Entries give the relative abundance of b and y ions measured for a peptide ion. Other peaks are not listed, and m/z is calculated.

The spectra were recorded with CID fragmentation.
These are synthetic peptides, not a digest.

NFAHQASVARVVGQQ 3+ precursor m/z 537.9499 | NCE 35
262.119 = 1% <b2+>;
275.135 = 2% <y2+>;
332.156 = 22% <y3+>;
333.156 = 3% <b3+>;
335.159 = 1% <b6++>;
378.675 = 1% <b7++>;
379.219 = 1% <y7++>;
428.209 = 3% <b8++>;
428.754 = 3% <y8++>;
431.225 = 4% <y4+>;
463.728 = 2% <b9++>;
470.215 = 1% <b4+>;
472.270 = 1% <y9++>;
530.293 = 1% <y5+>;
541.778 = 1% <b10++>;
591.312 = 9% <b11++>;
598.273 = 1% <b5+>;
640.347 = 1% <y12++>;
640.847 = 100% <b12++>;
669.310 = 23% <b6+>;
669.357 = 23% <b13++>;
675.865 = 6% <y13++>;
686.394 = 1% <y6+>;
733.387 = 89% <b14++>;
749.400 = 1% <y14++>;
756.342 = 1% <b7+>;
757.432 = 2% <y7+>;
855.411 = 1% <b8+>;
856.500 = 1% <y8+>;
926.448 = 1% <b9+>;
943.532 = 1% <y9+>;
1082.549 = 1% <b10+>;
1181.617 = 1% <b11+>;
1280.686 = 1% <b12+>;
1337.707 = 1% <b13+>

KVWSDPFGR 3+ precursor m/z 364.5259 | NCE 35
175.119 = 4% <y1+>;
190.108 = 3% <y3++>;
207.629 = 2% <b3++>;
228.171 = 2% <b2+>;
232.140 = 12% <y2+>;
238.634 = 100% <y4++>;
251.145 = 3% <b4++>;
296.148 = 5% <y5++>;
308.658 = 16% <b5++>;
339.664 = 2% <y6++>;
357.184 = 4% <b6++>;
379.209 = 15% <y3+>;
414.250 = 10% <b3+>;
430.719 = 3% <b7++>;
432.704 = 2% <y7++>;
459.229 = 2% <b8++>;
476.262 = 32% <y4+>;
482.238 = 8% <y8++>;
501.282 = 3% <b4+>;
591.289 = 1% <y5+>;
616.309 = 37% <b5+>;
678.321 = 1% <y6+>;
713.362 = 3% <b6+>

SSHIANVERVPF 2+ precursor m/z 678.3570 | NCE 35
263.139 = 43% <y2+>;
312.130 = 11% <b3+>;
355.185 = 1% <b7++>;
362.207 = 5% <y3+>;
373.713 = 1% <y6++>;
425.214 = 12% <b4+>;
466.253 = 1% <y8++>;
496.251 = 8% <b5+>;
497.757 = 15% <b9++>;
518.309 = 9% <y4+>;
547.291 = 35% <b10++>;
591.325 = 36% <y10++>;
595.817 = 31% <b11++>;
610.294 = 5% <b6+>;
634.841 = 3% <y11++>;
647.351 = 18% <y5+>;
709.363 = 9% <b7+>;
746.420 = 7% <y6+>;
838.405 = 6% <b8+>;
860.462 = 16% <y7+>;
931.500 = 37% <y8+>;
994.506 = 10% <b9+>;
1044.584 = 13% <y9+>;
1093.575 = 100% <b10+>;
1181.643 = 1% <y10+>;
1190.628 = 1% <b11+>

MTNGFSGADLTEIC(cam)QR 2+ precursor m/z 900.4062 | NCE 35
303.178 = 4% <y2+>;
347.138 = 1% <b3+>;
404.160 = 3% <b4+>;
463.208 = 56% <y3+>;
551.228 = 6% <b5+>;
576.292 = 40% <y4+>;
625.296 = 2% <y11++>;
638.260 = 5% <b6+>;
695.282 = 6% <b7+>;
698.830 = 2% <y12++>;
705.335 = 43% <y5+>;
727.341 = 3% <y13++>;
766.319 = 7% <b8+>;
784.362 = 21% <y14++>;
806.383 = 58% <y6+>;
834.886 = 9% <y15++>;
881.346 = 18% <b9+>;
919.467 = 29% <y7+>;
994.430 = 12% <b10+>;
1034.494 = 57% <y8+>;
1095.478 = 11% <b11+>;
1105.531 = 21% <y9+>;
1162.552 = 62% <y10+>;
1224.520 = 14% <b12+>;
1249.584 = 100% <y11+>;
1337.604 = 26% <b13+>;
1396.653 = 13% <y12+>;
1453.674 = 15% <y13+>;
1497.635 = 2% <b14+>;
1567.717 = 2% <y14+>

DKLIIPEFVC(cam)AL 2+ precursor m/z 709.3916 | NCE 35
203.139 = 1% <y2+>;
244.129 = 1% <b2+>;
357.213 = 2% <b3+>;
363.170 = 3% <y3+>;
405.242 = 1% <b7++>;
462.238 = 1% <y4+>;
470.297 = 12% <b4+>;
528.310 = 1% <b9++>;
583.381 = 82% <b5+>;
608.326 = 1% <b10++>;
609.307 = 2% <y5+>;
643.844 = 5% <b11++>;
680.434 = 1% <b6+>;
738.349 = 1% <y6+>;
809.477 = 2% <b7+>;
835.402 = 100% <y7+>;
948.486 = 16% <y8+>;
956.545 = 3% <b8+>;
1055.614 = 7% <b9+>;
1061.570 = 1% <y9+>;
1174.654 = 2% <y10+>;
1215.644 = 2% <b10+>;
1286.681 = 1% <b11+>

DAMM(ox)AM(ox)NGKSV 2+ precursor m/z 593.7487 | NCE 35
187.071 = 5% <b2+>;
205.118 = 30% <y2+>;
318.112 = 9% <b3+>;
326.160 = 1% <y6++>;
333.213 = 6% <y3+>;
390.235 = 15% <y4+>;
435.196 = 5% <y8++>;
465.147 = 21% <b4+>;
491.693 = 29% <b9++>;
500.717 = 66% <y9++>;
504.278 = 22% <y5+>;
535.209 = 89% <b10++>;
536.184 = 100% <b5+>;
536.235 = 100% <y10++>;
651.313 = 18% <y6+>;
683.220 = 25% <b6+>;
722.350 = 29% <y7+>;
797.263 = 17% <b7+>;
854.284 = 15% <b8+>;
869.386 = 27% <y8+>;
982.379 = 87% <b9+>;
1000.426 = 5% <y9+>;
1069.411 = 7% <b10+>;
1071.463 = 1% <y10+>

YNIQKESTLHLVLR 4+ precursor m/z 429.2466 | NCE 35
175.119 = 1% <y1+>;
194.139 = 1% <y3++>;
213.143 = 1% <y5+++>;
250.681 = 2% <y4++>;
278.114 = 13% <b2+>;
284.520 = 1% <y7+++>;
288.203 = 3% <y2+>;
313.531 = 1% <y8+++>;
319.211 = 6% <y5++>;
324.179 = 1% <b5++>;
356.545 = 1% <y9+++>;
375.753 = 3% <y6++>;
387.271 = 7% <y3+>;
388.701 = 3% <b6++>;
391.198 = 4% <b3+>;
405.544 = 3% <b10+++>;
432.217 = 1% <b7++>;
441.930 = 7% <y11+++>;
443.238 = 3% <b11+++>;
469.793 = 14% <y8++>;
476.261 = 1% <b12+++>;
479.624 = 100% <y12+++>;
500.355 = 11% <y4+>;
513.956 = 1% <b13+++>;
517.639 = 84% <y13+++>;
519.256 = 3% <b4+>;
534.314 = 13% <y9++>;
539.282 = 1% <b9++>;
598.362 = 8% <y10++>;
607.812 = 5% <b10++>;
637.414 = 2% <y5+>;
647.351 = 1% <b5+>;
662.391 = 2% <y11++>;
664.354 = 1% <b11++>;
713.888 = 1% <b12++>;
750.498 = 1% <y6+>;
770.430 = 1% <b13++>;
776.394 = 1% <b6+>;
851.546 = 1% <y7+>;
863.426 = 1% <b7+>;
938.578 = 1% <y8+>;
964.473 = 1% <b8+>;
1067.621 = 1% <y9+>;
1077.557 = 1% <b9+>

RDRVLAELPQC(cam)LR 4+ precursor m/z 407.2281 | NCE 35
136.571 = 1% <b2++>;
143.417 = 1% <b3+++>;
144.605 = 1% <y2++>;
175.119 = 1% <y1+>;
214.134 = 1% <b5+++>;
224.620 = 2% <y3++>;
264.156 = 1% <b4++>;
272.135 = 1% <b2+>;
280.828 = 1% <b7+++>;
288.203 = 8% <y2+>;
318.522 = 1% <b8+++>;
320.698 = 1% <b5++>;
337.176 = 51% <y5++>;
350.873 = 6% <b9+++>;
393.560 = 29% <b10+++>;
393.718 = 29% <y6++>;
420.738 = 31% <b7++>;
428.236 = 1% <b3+>;
446.903 = 8% <b11+++>;
448.234 = 41% <y3+>;
452.259 = 1% <y11+++>;
458.239 = 1% <y7++>;
477.280 = 100% <b8++>;
484.598 = 1% <b12+++>;
493.758 = 1% <y8++>;
525.806 = 3% <b9++>;
527.305 = 1% <b4+>;
576.292 = 10% <y4+>;
589.836 = 8% <b10++>;
640.389 = 1% <b5+>;
669.851 = 1% <b11++>;
673.345 = 4% <y5+>;
677.885 = 1% <y11++>;
711.426 = 1% <b6+>;
726.393 = 1% <b12++>;
735.398 = 1% <y12++>

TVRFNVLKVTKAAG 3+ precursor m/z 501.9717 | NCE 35
147.076 = 3% <y2+>;
179.116 = 1% <b3++>;
201.123 = 6% <b2+>;
218.114 = 3% <y3+>;
224.132 = 1% <y5++>;
309.672 = 4% <b5++>;
337.713 = 19% <y7++>;
346.208 = 14% <y4+>;
357.224 = 9% <b3+>;
359.206 = 15% <b6++>;
394.255 = 16% <y8++>;
415.748 = 7% <b7++>;
447.256 = 79% <y5+>;
479.795 = 28% <b8++>;
504.293 = 1% <b4+>;
529.329 = 41% <b9++>;
546.325 = 90% <y6+>;
574.345 = 6% <y11++>;
579.853 = 10% <b10++>;
618.336 = 27% <b5+>;
643.901 = 62% <b11++>;
652.396 = 8% <y12++>;
674.420 = 79% <y7+>;
679.419 = 58% <b12++>;
714.938 = 8% <b13++>;
717.404 = 100% <b6+>;
787.504 = 12% <y8+>;
830.488 = 92% <b7+>;
886.572 = 1% <y9+>;
958.583 = 6% <b8+>;
1057.652 = 3% <b9+>;
1158.699 = 1% <b10+>;
1286.794 = 1% <b11+>

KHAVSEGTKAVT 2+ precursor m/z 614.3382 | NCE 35
219.134 = 1% <y2+>;
266.161 = 3% <b2+>;
290.171 = 1% <y3+>;
337.198 = 1% <b3+>;
355.185 = 1% <b7++>;
396.709 = 1% <y8++>;
405.709 = 1% <b8++>;
418.266 = 2% <y4+>;
436.267 = 6% <b4+>;
446.243 = 1% <y9++>;
469.756 = 6% <b9++>;
481.761 = 3% <y10++>;
505.275 = 20% <b10++>;
523.299 = 3% <b5+>;
550.291 = 81% <y11++>;
554.809 = 100% <b11++>;
576.335 = 6% <y6+>;
652.341 = 4% <b6+>;
705.378 = 1% <y7+>;
709.363 = 2% <b7+>;
792.410 = 10% <y8+>;
810.410 = 5% <b8+>;
891.478 = 7% <y9+>;
938.505 = 5% <b9+>;
962.515 = 15% <y10+>;
1009.543 = 1% <b10+>;
1099.574 = 5% <y11+>;
1108.611 = 1% <b11+>

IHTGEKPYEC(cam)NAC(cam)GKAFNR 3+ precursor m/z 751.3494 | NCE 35
251.150 = 26% <b2+>;
289.162 = 1% <y2+>;
318.185 = 1% <y5++>;
352.198 = 6% <b3+>;
382.208 = 1% <b7++>;
409.219 = 1% <b4+>;
426.711 = 4% <y7++>;
436.230 = 7% <y3+>;
462.229 = 5% <y8++>;
507.267 = 16% <y4+>;
519.251 = 4% <y9++>;
528.261 = 1% <b9++>;
538.262 = 6% <b5+>;
599.266 = 23% <y10++>;
635.362 = 7% <y5+>;
663.788 = 3% <y11++>;
665.298 = 3% <b11++>;
666.357 = 12% <b6+>;
692.384 = 21% <y6+>;
700.817 = 7% <b12++>;
745.319 = 7% <y12++>;
763.410 = 2% <b7+>;
780.832 = 3% <b13++>;
793.846 = 59% <y13++>;
809.343 = 3% <b14++>;
852.414 = 22% <y7+>;
857.893 = 36% <y14++>;
873.390 = 5% <b15++>;
922.414 = 6% <y15++>;
923.452 = 11% <y8+>;
926.473 = 1% <b8+>;
950.925 = 100% <y16++>;
982.443 = 2% <b17++>;
1037.495 = 7% <y9+>;
1039.465 = 3% <b18++>;
1055.516 = 6% <b9+>;
1069.978 = 2% <y18++>;
1197.525 = 6% <y10+>;
1215.546 = 1% <b10+>;
1326.568 = 1% <y11+>;
1329.589 = 1% <b11+>;
1400.626 = 1% <b12+>;
1489.631 = 1% <y12+>;
1560.657 = 1% <b13+>;
1586.684 = 6% <y13+>;
1617.678 = 1% <b14+>;
1714.779 = 1% <y14+>

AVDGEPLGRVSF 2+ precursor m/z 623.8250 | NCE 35
253.118 = 9% <y2+>;
286.140 = 4% <b3+>;
343.161 = 2% <b4+>;
352.187 = 3% <y3+>;
388.227 = 5% <y7++>;
448.235 = 2% <b9++>;
452.748 = 1% <y8++>;
472.204 = 34% <b5+>;
481.259 = 1% <y9++>;
497.769 = 5% <b10++>;
508.288 = 3% <y4+>;
538.772 = 10% <y10++>;
541.285 = 20% <b11++>;
565.309 = 13% <y5+>;
569.257 = 1% <b6+>;
588.306 = 2% <y11++>;
678.393 = 2% <y6+>;
682.341 = 7% <b7+>;
739.362 = 2% <b8+>;
775.446 = 100% <y7+>;
895.463 = 6% <b9+>;
904.489 = 2% <y8+>;
961.510 = 5% <y9+>;
994.532 = 17% <b10+>;
1076.537 = 10% <y10+>;
1081.564 = 3% <b11+>

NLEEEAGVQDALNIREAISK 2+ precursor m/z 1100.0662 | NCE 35
347.229 = 3% <y3+>;
357.177 = 4% <b3+>;
418.266 = 4% <y4+>;
486.219 = 5% <b4+>;
547.309 = 5% <y5+>;
615.262 = 5% <b5+>;
615.346 = 5% <y11++>;
679.375 = 3% <y12++>;
686.299 = 10% <b6+>;
703.410 = 27% <y6+>;
743.321 = 8% <b7+>;
757.420 = 9% <y14++>;
792.939 = 16% <y15++>;
816.494 = 20% <y7+>;
842.389 = 16% <b8+>;
857.460 = 13% <y16++>;
891.437 = 2% <b16++>;
921.981 = 22% <y17++>;
926.955 = 6% <b17++>;
930.537 = 38% <y8+>;
970.448 = 5% <b9+>;
986.503 = 35% <y18++>;
1027.013 = 9% <b19++>;
1043.045 = 8% <y19++>;
1043.621 = 30% <y9+>;
1085.475 = 13% <b10+>;
1114.658 = 100% <y10+>;
1156.512 = 6% <b11+>;
1229.685 = 40% <y11+>;
1269.596 = 6% <b12+>;
1357.743 = 50% <y12+>;
1383.639 = 5% <b13+>;
1456.812 = 17% <y13+>;
1496.723 = 19% <b14+>;
1513.833 = 37% <y14+>;
1584.870 = 21% <y15+>;
1652.824 = 7% <b15+>;
1713.913 = 6% <y16+>;
1781.866 = 9% <b16+>;
1842.956 = 5% <y17+>;
1852.904 = 10% <b17+>;
1965.988 = 14% <b18+>